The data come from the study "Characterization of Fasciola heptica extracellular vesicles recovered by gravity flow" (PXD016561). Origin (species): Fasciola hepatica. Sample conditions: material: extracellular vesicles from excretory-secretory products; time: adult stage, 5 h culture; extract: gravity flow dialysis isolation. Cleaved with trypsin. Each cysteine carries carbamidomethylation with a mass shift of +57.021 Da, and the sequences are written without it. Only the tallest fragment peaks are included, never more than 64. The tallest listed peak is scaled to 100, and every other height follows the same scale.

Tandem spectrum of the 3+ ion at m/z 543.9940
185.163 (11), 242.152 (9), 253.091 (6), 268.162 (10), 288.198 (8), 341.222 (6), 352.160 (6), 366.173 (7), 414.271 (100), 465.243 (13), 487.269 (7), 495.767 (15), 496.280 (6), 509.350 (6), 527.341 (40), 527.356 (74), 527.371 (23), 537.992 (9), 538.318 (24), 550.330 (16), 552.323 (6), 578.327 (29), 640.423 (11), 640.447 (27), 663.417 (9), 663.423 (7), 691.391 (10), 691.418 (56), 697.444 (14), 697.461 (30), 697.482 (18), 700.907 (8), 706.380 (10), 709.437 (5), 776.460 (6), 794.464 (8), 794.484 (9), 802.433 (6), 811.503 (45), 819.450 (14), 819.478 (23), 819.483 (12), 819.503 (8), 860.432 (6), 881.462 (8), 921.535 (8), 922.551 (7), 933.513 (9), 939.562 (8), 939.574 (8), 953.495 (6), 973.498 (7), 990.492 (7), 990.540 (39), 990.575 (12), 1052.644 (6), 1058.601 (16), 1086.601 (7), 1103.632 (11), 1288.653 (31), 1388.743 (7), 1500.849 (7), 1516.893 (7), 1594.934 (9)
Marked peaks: y4 = 414.271, y5 +I = 527.356, y6 +I = 640.447, y7 +G = 697.461, y8 +N = 811.503, y9 +Q = 939.562, y10 +I = 1052.644, y14 = 1516.893, b4 = 465.243, b5 +L = 578.327, b6 +I = 691.418, b7 +Q = 819.478, b8 +N = 933.513, b9 +G = 990.540, b9++ = 495.767, b10 +I = 1103.632, b10++ = 552.323, y8-NH3 = 794.484, y9-NH3 = 922.551, y13-NH3++ = 700.907, b7-NH3 = 802.433, b9-NH3 = 973.498, b10-NH3 = 1086.601, a2 = 185.163, a6 = 663.417, parent-H2O+++ = 537.992, parent-NH3+++ = 538.318, internal IQ = 242.152, internal DH = 253.091, internal VDH = 352.160
Putative IDs:
  LVDHLIQNGIIPGIK (confidence 0.99)
Elemental formula: C75H128N20O20
Monoisotopic mass: 1628.9614 Da
Mass error: -0.7 ppm
Intensity explained: 62%
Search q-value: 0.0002
Protein match: Fructose-bisphosphate aldolase (D915_010447, A0A4E0RVU3)
Location: 94-108
Taxon: Fasciola hepatica
Measured neutral mass: 1628.960 Da
Residues whose order the peaks leave open: V2-H4, P12-K15